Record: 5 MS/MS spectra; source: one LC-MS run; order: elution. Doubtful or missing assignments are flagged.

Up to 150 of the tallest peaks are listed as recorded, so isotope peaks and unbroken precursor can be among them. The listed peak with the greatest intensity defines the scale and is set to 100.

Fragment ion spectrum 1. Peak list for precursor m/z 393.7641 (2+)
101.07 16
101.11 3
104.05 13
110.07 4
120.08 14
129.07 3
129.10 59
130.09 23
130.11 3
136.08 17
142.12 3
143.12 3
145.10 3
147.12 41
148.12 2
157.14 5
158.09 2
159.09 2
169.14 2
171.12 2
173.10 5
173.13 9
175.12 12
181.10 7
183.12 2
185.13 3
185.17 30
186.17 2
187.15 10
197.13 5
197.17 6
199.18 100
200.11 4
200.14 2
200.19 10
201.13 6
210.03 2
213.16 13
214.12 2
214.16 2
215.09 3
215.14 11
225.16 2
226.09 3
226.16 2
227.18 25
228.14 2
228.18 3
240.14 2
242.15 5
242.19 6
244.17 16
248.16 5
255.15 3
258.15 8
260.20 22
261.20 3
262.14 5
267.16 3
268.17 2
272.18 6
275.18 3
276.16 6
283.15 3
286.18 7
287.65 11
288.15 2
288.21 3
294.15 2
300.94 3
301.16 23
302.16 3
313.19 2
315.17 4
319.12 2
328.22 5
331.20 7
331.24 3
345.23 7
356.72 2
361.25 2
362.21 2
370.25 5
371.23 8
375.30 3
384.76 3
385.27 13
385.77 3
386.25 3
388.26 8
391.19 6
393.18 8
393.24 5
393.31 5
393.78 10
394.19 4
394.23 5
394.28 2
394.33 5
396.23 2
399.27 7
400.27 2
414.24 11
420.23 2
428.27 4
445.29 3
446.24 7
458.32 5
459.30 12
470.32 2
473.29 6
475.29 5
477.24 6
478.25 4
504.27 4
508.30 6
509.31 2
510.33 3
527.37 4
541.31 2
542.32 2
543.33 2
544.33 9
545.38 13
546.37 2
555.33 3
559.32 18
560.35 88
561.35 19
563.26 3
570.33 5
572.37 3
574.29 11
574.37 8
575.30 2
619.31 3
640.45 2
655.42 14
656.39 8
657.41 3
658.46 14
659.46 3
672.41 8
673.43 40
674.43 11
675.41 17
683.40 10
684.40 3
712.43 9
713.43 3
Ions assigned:
  147.12 y1 +K
  260.20 y2 +L
  388.26 y3 +Q
  459.30 y4 +A
  560.35 y5 +T
  673.43 y6 +L
  227.18 b2 +IL
  399.27 b4 +TA
  129.10 y1-H2O
  130.09 y1-NH3
  242.19 y2-H2O
  370.25 y3-H2O
  371.23 y3-NH3
  655.42 y6-H2O
  328.22 y6-H2O^2
  509.31 b5-H2O
  199.18 a2
  268.17 int. LTA-H2O
  286.18 int. LTA
  301.16 int. TAQ
  313.19 int. AQL
  414.24 int. LTAQ
  101.07 imm(Q)
  101.11 imm(K)
  130.11 y1-H2O iso1
  148.12 y1 iso1
  200.19 a2 iso1
  228.18 b2 iso1
  261.20 y2 iso1
  302.16 int. TAQ iso1
  400.27 b4 iso1
  561.35 y5 iso1
  674.43 y6 iso1
Candidates: {"ILTAQLK": "high, 95%"}
Theoretical neutral mass: 785.5011 Da | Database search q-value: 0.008 | Source protein: Penicillin-binding transpeptidase domain-containing protein (CNY62_03105, A0A1D2LX13) | Position in protein: 220-226

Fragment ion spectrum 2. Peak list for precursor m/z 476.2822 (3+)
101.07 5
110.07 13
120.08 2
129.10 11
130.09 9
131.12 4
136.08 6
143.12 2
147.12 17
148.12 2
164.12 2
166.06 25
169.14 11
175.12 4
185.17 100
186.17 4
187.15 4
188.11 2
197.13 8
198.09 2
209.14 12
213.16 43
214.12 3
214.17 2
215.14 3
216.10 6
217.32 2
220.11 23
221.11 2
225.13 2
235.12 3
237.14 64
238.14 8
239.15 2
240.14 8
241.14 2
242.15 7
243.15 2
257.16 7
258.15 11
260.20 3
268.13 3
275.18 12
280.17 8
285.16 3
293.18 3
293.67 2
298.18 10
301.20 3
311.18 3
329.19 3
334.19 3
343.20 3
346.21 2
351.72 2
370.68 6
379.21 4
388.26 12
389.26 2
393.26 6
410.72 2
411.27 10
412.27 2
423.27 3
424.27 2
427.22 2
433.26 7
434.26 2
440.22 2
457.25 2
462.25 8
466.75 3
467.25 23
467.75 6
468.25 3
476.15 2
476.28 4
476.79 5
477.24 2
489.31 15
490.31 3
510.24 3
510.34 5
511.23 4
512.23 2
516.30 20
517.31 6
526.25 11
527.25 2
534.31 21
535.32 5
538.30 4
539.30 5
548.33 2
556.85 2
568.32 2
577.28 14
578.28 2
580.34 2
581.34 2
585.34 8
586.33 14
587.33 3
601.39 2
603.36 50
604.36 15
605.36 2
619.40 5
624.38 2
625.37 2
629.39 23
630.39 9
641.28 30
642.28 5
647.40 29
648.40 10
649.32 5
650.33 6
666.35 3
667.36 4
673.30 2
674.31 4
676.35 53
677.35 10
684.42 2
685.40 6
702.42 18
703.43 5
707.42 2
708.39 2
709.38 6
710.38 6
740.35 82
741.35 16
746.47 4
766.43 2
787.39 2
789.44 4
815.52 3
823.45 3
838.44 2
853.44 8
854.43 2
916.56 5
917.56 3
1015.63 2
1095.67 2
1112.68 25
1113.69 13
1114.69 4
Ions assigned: no assignments
Candidates: no confident match

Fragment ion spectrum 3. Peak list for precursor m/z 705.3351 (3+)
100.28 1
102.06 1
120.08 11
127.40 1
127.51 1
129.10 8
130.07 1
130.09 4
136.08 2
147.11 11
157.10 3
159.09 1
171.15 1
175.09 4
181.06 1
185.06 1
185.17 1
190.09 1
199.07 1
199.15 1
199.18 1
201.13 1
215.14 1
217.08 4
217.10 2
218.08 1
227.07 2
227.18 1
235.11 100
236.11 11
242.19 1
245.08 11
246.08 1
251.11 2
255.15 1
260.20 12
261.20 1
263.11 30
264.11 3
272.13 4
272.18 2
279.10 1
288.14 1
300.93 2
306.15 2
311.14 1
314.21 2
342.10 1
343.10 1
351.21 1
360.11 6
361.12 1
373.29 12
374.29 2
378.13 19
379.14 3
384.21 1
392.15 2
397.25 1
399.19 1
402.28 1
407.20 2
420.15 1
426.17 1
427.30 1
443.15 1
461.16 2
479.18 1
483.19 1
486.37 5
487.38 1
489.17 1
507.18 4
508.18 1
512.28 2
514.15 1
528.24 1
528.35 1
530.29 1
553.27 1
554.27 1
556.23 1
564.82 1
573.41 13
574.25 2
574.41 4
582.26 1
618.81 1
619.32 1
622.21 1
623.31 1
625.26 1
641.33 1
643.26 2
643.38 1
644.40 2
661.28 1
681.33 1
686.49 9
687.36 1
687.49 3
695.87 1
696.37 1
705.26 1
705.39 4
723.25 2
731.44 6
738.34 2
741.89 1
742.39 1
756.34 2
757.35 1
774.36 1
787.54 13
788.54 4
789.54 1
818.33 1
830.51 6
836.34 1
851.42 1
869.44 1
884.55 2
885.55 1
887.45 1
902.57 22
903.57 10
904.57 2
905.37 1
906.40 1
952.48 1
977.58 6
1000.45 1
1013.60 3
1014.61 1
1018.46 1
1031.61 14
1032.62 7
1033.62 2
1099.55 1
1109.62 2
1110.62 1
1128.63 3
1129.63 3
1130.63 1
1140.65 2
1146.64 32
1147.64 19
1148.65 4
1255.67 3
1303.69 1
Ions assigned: no assignments
Candidates: unassigned

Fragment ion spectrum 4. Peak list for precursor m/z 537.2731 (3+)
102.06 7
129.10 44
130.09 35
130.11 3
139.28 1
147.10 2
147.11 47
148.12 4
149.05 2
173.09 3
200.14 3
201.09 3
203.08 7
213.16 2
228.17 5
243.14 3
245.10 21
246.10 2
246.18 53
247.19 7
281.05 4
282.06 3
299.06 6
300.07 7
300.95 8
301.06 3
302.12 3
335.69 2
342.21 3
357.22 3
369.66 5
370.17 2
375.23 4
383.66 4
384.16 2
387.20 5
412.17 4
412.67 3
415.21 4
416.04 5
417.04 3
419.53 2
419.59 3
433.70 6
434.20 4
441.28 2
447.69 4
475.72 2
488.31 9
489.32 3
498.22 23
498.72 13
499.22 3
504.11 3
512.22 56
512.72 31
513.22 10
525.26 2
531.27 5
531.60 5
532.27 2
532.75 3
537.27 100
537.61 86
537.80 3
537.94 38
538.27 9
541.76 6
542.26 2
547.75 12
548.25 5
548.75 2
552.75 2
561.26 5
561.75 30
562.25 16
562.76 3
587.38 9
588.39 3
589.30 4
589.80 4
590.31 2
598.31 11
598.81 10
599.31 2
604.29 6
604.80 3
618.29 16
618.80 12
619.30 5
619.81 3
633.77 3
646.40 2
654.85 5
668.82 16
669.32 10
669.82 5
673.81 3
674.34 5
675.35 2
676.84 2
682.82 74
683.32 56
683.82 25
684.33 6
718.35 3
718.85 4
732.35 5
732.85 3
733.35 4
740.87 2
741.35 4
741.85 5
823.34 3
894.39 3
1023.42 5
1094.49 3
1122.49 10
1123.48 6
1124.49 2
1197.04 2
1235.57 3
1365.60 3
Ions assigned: no assignments
Candidates: none found

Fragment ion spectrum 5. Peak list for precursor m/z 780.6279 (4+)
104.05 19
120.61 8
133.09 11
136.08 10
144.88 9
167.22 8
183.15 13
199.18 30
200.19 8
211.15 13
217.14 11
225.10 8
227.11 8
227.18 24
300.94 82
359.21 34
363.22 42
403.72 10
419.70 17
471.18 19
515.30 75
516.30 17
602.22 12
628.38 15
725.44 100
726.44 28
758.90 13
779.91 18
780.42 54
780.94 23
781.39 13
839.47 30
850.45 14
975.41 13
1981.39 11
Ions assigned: no assignments
Candidates: unassigned

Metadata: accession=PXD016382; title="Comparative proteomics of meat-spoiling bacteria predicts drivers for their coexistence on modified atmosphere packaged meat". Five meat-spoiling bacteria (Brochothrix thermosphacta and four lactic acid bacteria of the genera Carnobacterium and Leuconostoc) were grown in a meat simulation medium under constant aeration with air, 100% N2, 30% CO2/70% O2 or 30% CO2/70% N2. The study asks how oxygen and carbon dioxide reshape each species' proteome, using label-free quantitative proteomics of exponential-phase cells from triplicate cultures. Conditions of this sample: material: bacterial cells; medium: meat simulation medium; time: exponential growth phase. The digestion used trypsin. Acquisition details: instrument Q Exactive HF-X, fragmentation HCD.